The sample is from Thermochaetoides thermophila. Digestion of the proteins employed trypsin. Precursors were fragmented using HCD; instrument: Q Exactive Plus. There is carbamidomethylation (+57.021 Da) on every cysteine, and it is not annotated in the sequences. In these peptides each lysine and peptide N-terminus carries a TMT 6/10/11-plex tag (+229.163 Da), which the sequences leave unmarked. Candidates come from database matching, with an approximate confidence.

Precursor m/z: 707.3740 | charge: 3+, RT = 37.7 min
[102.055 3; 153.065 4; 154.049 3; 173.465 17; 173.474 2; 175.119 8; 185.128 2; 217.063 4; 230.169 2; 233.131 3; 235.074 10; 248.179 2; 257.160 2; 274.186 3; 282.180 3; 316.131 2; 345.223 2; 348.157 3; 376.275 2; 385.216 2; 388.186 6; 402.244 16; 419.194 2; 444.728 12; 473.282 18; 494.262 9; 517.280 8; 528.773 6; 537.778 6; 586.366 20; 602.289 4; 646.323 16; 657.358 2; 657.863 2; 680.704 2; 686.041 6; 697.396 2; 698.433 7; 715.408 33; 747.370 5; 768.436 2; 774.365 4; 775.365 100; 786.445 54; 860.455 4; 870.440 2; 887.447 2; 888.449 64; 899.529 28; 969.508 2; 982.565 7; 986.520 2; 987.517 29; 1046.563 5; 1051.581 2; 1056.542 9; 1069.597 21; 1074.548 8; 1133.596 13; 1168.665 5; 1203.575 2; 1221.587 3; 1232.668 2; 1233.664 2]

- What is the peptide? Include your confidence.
  1. DTAEEIVSM[Oxidation]LAELAGAVR: near certain

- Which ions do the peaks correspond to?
  175.119 is y1, 274.186 is y2, 345.223 is y3, 402.244 is y4, 473.282 is y5, 586.366 is y6, 715.408 is y7, 786.445 is y8, 899.529 is y9, 1046.563 is y10, 1133.596 is y11, 1232.668 is y12, 517.280 is b3, 646.323 is b4, 775.365 is b5, 888.449 is b6, 987.517 is b7, 1074.548 is b8, 1221.587 is b9, 257.160 is y2-NH3, 385.216 is y4-NH3, 697.396 is y7-H2O, 768.436 is y8-H2O, 982.565 is y10-CH4SO, 1069.597 is y11-CH4SO, 1168.665 is y12-CH4SO, 870.440 is b6-H2O, 969.508 is b7-H2O, 1056.542 is b8-H2O, 1203.575 is b9-H2O, 747.370 is a5, 860.455 is a6, 686.041 is p-CH4SO³⁺, 185.128 is internal LA, 217.063 is internal SM[Oxidation]-H2O, 235.074 is internal SM[Oxidation], 348.157 is internal SM[Oxidation]L, 419.194 is internal SM[Oxidation]LA, 102.055 is imm. E, 230.169 is cleaved tag, 1233.664 is y12 13C

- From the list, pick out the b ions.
  b3, b4, b5, b6, b7, b8 and b9.

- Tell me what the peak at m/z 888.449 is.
  At m/z 888.449 the ion is b6, which denotes the first 6 residues (DTAEEI), charge 1+.